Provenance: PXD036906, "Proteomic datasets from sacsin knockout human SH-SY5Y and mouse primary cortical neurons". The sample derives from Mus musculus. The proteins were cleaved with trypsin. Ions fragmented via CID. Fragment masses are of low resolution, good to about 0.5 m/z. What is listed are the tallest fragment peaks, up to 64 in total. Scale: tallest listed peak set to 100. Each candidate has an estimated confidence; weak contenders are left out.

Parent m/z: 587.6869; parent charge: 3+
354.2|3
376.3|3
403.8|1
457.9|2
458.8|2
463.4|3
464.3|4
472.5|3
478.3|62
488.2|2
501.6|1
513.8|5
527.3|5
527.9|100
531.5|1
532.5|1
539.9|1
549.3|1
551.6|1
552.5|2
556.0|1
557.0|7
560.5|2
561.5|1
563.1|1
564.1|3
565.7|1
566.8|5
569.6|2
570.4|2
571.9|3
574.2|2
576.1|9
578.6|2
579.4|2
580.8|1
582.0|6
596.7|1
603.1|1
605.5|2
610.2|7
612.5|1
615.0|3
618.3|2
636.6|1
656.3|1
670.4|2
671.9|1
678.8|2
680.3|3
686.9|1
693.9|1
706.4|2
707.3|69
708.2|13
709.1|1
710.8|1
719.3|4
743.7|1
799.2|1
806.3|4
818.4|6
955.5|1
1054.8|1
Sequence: [TMT6plex]-AVYVGVHVPFSK[TMT6plex] (0.99)
Modifications: a TMT 6/10/11-plex tag on the N-terminus and a TMT 6/10/11-plex tag on K12; Calculated mass: 1760.0391 Da; Mass error: -0.1 ppm; Explained intensity: 71%; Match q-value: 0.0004; From protein: Sodium bicarbonate cotransporter 3 (Slc4a7, Q8BTY2); Location: 47-58
Identified fragments:
y4++: 354.2
y1: 376.3
b7++: 478.3
b8++: 527.9
b9++: 576.1
y3: 610.2
y4: 707.3
y4 iso1: 708.2
b5: 719.3
y5: 806.3
b6: 818.4